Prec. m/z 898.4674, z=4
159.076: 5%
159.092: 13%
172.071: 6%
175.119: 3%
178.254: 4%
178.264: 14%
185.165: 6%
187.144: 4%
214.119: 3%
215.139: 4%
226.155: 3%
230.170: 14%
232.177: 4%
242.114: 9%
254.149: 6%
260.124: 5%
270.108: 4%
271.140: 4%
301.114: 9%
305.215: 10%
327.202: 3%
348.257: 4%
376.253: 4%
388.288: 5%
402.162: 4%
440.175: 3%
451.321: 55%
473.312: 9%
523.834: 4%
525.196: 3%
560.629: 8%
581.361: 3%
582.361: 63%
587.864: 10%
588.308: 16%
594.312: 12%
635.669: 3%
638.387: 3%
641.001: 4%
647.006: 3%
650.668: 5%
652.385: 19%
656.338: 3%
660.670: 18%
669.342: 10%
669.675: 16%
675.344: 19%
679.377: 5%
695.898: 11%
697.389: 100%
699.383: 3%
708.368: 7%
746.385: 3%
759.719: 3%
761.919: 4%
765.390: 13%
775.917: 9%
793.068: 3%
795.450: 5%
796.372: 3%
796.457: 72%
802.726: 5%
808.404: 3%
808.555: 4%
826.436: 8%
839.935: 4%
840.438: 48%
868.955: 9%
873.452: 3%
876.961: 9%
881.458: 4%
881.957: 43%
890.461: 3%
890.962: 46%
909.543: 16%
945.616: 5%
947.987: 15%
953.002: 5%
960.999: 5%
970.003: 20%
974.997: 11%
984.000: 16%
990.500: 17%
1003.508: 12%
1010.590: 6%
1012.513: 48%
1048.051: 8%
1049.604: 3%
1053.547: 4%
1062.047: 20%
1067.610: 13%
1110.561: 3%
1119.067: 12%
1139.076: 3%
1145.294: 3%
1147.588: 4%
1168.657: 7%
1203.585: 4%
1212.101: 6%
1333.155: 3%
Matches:
#1 [TMTpro]-AK[TMTpro]HTQESC[Carbamidomethyl]ETWGVNGETGTLVDMK[TMTpro] [very high, 99%]
Modifications: a TMTpro tag on the N-terminus, a TMTpro tag on K2, carbamidomethylation on C8 and a TMTpro tag on K24; Calculated monoisotopic mass: 3589.8327 Da; Error: +2.2 ppm; Matched intensity: 75%; Backbone bonds with an ion: 23 of 23; Protein match: T-complex protein 1 subunit gamma (Cct3, P80318); Position in protein: 468-491; Organism: Mus musculus; Precursor neutral mass: 3589.840 Da; Order taken from the database: none
Peaks accounted for: 697.389 (y3); 796.457 (y4); 582.361 (y2); 451.321 (y1); 1012.513 (b12²⁺); 840.438 (b9²⁺); 890.962 (b10²⁺); 881.957 (b10-H2O²⁺); 1062.047 (b13²⁺); 675.344 (b12³⁺); 652.385 (b6²⁺); 984.000 (b11²⁺); 909.543 (y5); 947.987 (y15-NH3²⁺); 159.092 (imm(W)); 1067.610 (y7); 765.390 (b15³⁺); 1119.067 (b14²⁺); 1003.508 (b12-H2O²⁺); 594.312 (b10³⁺); 974.997 (b11-H2O²⁺); 695.898 (b7²⁺); 305.215 (whole tag); 587.864 (b5²⁺); 473.312 (b3²⁺); 775.917 (b8²⁺); 242.114 (internal TGT-H2O); 301.114 (internal NGE); 560.629 (b9³⁺); 1168.657 (y8); 708.368 (b13³⁺); 1010.590 (y6); 172.071 (internal NG); 1212.101 (b16²⁺); 945.616 (b3); 260.124 (internal TGT); 159.076 (internal TG); 679.377 (y3-H2O); 376.253 (b1); 215.139 (internal TL); 271.140 (internal GVN); 1147.588 (b15²⁺); 523.834 (b4²⁺); 187.144 (internal TL-CO); 1203.585 (b16-NH3²⁺); 402.162 (internal NGET); 808.555 (b2); 348.257 (a1); 1110.561 (b14-NH3²⁺); 1139.076 (b15-NH3²⁺); 1049.604 (y7-H2O); 808.404 (b16³⁺); 1333.155 (b19-NH3²⁺); 656.338 (b11³⁺); 214.119 (internal VN); 746.385 (b14³⁺)

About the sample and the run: Sample origin: Mus musculus. The proteins underwent trypsin digestion. The fragmentation method was HCD, and the measurements were made on Orbitrap Fusion Lumos.